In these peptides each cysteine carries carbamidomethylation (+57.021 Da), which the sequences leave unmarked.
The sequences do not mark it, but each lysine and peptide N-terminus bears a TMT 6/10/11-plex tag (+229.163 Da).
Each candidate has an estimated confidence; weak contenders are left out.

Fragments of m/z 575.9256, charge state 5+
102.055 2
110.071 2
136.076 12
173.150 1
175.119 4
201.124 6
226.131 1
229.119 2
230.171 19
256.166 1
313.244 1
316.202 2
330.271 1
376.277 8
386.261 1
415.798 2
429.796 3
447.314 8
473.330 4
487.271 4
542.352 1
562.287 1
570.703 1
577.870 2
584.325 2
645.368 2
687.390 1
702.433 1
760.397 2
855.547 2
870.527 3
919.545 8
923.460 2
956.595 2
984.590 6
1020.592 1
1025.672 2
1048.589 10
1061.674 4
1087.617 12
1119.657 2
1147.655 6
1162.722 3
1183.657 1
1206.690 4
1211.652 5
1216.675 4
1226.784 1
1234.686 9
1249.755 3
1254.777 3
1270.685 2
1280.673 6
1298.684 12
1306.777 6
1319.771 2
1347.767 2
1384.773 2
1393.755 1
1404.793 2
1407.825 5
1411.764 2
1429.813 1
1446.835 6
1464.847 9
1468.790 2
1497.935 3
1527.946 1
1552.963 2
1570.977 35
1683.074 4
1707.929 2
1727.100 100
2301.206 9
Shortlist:
- M(ox)GQKEYSIGTGSTKQEAK [confident, 99%]
Theoretical neutral mass: 2874.5932 Da; Explained intensity: 41%; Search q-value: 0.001; Measured neutral mass: 2874.592 Da; Order not shown by the fragments: M1-Q3, K14-E16
Identified fragments:
102.055: imm E
136.076: imm Y
230.171: intact tag
376.277: y1
447.314: y2
562.287: b3
687.390: y4-NH3
855.547: b4-CH4SO
919.545: b4
984.590: b5-CH4SO
1020.592: a5
1048.589: b5
1061.674: y5
1147.655: b6-CH4SO
1162.722: y6
1183.657: a6
1211.652: b6
1234.686: b7-CH4SO
1249.755: y7
1270.685: a7
1280.673: b7-H2O
1298.684: b7
1306.777: y8
1347.767: b8-CH4SO
1393.755: b8-H2O
1404.793: b9-CH4SO
1407.825: y9
1411.764: b8
1446.835: y10-H2O
1464.847: y10
1468.790: b9

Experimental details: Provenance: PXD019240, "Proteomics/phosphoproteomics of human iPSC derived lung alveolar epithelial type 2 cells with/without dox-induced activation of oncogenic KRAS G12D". Taxonomy: Homo sapiens. Recorded for this sample: strain: iPSC line with NKX2-1 GFP and SFTPC tdTomato reporters; material: iPSC-derived alveolar epithelial type 2 cells; genotype: doxycycline-inducible KRAS G12D in AAVS1; extract: whole proteome; tmt mix: doxycycline vs vehicle. Digestion enzyme: trypsin. Acquisition instrument: Q Exactive HF-X. Fragment peaks have been charge-reduced to 1+ wherever their charge could be determined.